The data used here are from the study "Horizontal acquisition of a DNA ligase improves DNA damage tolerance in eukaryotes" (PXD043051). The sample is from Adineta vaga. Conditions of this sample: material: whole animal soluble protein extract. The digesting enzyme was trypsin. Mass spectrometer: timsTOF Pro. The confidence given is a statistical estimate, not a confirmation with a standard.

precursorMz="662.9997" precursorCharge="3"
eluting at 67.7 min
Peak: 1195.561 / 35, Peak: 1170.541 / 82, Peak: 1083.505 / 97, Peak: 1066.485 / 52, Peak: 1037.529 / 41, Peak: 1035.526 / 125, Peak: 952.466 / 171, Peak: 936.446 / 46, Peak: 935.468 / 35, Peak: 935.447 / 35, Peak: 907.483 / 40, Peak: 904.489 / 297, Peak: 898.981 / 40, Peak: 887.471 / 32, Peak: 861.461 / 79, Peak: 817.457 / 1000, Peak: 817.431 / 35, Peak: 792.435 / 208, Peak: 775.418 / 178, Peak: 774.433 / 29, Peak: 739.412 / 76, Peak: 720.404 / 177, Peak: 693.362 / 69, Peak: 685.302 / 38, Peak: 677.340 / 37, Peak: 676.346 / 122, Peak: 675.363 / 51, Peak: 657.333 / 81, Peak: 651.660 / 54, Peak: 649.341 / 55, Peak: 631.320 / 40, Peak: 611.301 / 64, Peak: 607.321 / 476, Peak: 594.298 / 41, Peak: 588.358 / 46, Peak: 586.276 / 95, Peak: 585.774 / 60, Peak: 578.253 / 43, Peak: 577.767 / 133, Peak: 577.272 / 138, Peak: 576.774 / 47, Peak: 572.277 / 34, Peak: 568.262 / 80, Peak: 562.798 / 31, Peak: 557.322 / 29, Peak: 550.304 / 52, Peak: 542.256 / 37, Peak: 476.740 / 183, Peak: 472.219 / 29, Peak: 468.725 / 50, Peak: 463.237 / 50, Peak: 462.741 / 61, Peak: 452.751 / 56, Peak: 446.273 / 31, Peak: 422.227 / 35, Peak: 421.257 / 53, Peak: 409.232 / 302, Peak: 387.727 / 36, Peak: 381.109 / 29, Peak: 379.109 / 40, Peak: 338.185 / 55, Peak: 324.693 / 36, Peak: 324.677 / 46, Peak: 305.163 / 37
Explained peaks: 421.257 is y3, 550.304 is y4, 607.321 is y5, 720.404 is y6, 817.457 is y7, 409.232 is y7(2+), 904.489 is y8, 452.751 is y8(2+), 1035.526 is y9, 1195.561 is y10, 594.298 is b5, 693.362 is b6, 792.435 is b7, 952.466 is b8, 476.740 is b8(2+), 1083.505 is b9, 542.256 is b9(2+), 1170.541 is b10, 585.774 is b10(2+), 305.163 is y2-17, 887.471 is y8-17, 338.185 is b3-18, 577.272 is b5-17, 675.363 is b6-18, 676.346 is b6-17, 774.433 is b7-18, 775.418 is b7-17, 935.447 is b8-17, 1066.485 is b9-17, 576.774 is b10-18(2+), 657.333 is prec-17(3+), 379.109 is int. C[Carbamidomethyl]MS
ID: QNLHTVVC[Carbamidomethyl]MSPIGEVFR, 99%
Elemental formula: C86H139N25O25S2 | Share of listed intensity explained: 74% | Backbone bonds with an ion: 10 of 16 | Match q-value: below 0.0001 | Residues the ladder does not order: Q1-T5, V15-R17